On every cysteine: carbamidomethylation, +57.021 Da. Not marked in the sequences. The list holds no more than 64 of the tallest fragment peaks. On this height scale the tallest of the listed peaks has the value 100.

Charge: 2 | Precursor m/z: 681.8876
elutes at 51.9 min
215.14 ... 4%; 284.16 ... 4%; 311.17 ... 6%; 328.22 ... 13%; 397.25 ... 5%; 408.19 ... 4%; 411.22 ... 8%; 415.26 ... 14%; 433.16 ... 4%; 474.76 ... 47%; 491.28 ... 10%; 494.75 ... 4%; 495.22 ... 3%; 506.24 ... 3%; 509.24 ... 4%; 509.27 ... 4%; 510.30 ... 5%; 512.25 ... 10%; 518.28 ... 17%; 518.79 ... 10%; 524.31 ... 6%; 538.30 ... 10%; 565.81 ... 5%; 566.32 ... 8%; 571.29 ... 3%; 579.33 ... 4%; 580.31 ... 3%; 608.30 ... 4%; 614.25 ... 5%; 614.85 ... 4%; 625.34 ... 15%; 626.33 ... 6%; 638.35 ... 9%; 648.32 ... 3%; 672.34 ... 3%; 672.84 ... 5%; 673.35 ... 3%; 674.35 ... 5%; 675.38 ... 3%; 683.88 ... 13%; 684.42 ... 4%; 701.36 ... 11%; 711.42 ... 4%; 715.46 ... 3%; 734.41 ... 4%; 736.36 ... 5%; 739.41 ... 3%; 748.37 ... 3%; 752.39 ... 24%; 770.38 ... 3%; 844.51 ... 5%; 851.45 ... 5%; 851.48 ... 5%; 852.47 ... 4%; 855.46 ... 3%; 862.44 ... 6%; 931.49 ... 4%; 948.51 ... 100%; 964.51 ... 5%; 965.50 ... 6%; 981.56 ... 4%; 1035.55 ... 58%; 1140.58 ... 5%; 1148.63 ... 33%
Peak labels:
411.22	y3 +YTK
524.31	y4 +I
638.35	y5 +N
752.39	y6 +N
948.51	y8 +PV
474.76	y8²⁺
1035.55	y9 +S
518.28	y9²⁺
1148.63	y10 +L
215.14	b2 +TL
328.22	b3 +L
415.26	b4 +S
931.49	y8-NH3
509.27	y9-H2O²⁺
565.81	y10-H2O²⁺
397.25	b4-H2O
284.16	internal-SPV
311.17	internal-PVN
538.30	internal-PVNNI
701.36	internal-PVNNIY
Top hit: TLLSPVNNIYTK
Confidence in the match: 99%
Molecular formula: C62H103N15O19 | Error: +3.8 ppm | Intensity explained: 63% | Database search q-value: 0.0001 | Order not shown by the fragments: T1-L2, P5-V6, Y10-K12

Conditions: Organism(s): Adineta vaga. Experimental condition: material: whole animal soluble protein extract. Peptides were generated by digestion with trypsin. Note that the instrument was timsTOF Pro.